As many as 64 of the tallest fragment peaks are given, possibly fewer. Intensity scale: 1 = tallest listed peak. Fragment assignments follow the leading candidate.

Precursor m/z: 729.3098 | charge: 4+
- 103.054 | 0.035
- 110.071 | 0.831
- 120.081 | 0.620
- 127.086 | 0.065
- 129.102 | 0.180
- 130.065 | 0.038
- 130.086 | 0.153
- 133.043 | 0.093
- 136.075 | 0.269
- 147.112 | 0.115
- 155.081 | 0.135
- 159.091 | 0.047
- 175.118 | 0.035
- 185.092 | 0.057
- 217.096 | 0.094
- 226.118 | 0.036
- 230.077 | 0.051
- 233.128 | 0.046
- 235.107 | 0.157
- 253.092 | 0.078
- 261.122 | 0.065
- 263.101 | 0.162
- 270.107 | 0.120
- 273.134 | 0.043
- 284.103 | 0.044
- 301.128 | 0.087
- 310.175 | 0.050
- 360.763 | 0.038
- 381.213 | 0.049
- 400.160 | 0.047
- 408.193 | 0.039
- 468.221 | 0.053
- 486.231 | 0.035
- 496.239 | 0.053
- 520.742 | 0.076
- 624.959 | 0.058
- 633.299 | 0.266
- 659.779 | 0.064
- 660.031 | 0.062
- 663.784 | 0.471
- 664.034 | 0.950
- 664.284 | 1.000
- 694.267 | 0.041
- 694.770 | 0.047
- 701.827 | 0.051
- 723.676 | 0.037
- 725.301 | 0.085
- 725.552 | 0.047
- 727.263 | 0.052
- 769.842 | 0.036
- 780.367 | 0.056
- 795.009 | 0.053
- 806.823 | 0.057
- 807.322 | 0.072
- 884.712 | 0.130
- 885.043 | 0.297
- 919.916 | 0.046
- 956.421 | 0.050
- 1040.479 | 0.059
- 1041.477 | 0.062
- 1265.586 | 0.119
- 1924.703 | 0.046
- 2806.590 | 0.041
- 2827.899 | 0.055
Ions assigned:
imm. H 110.071
imm. F 120.081
y1-H2O+ 129.102
y1-NH3+ 130.086
imm. C(cam) 133.043
imm. Y 136.075
y1+ 147.112
internal-PGA 226.118
a2+ 235.107
b2+ 263.101
internal-DPG 270.107
y2+ 310.175
y3+ 381.213
internal-FHD 400.160
internal-PYF 408.193
y12+++ 468.221
internal-PGAPY 486.231
y4+ 496.239
y8++ 520.742
y5+ 633.299
y23++++ 663.784
y23++++ iso1 664.034
y23++++ iso2 664.284
y12++ 701.827
y6+ 780.367
y20+++ 795.009
y23+++ 884.712
y23+++ iso1 885.043
y15++ 919.916
y8+ 1040.479
y8+ iso1 1041.477
y11+ 1265.586
Match: FDPGDNNNDSC[Carbamidomethyl]LYHPGAPYFHDAYK (confidence 0.99)
Mods: carbamidomethylation on C11
Share of listed intensity explained: 79%
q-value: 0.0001
Taxon: Brugia malayi
Order taken from the database: F1-D2, P3-D5, N6-S10, C11-Y13, P15-A17, P18-Y19

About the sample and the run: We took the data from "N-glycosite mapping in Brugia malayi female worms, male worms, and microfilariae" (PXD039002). Source organism: Brugia malayi. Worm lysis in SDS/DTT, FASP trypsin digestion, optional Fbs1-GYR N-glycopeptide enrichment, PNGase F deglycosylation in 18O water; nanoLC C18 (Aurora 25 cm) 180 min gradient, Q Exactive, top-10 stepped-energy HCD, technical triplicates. Cleaved with trypsin. The measurements were made on Q Exactive.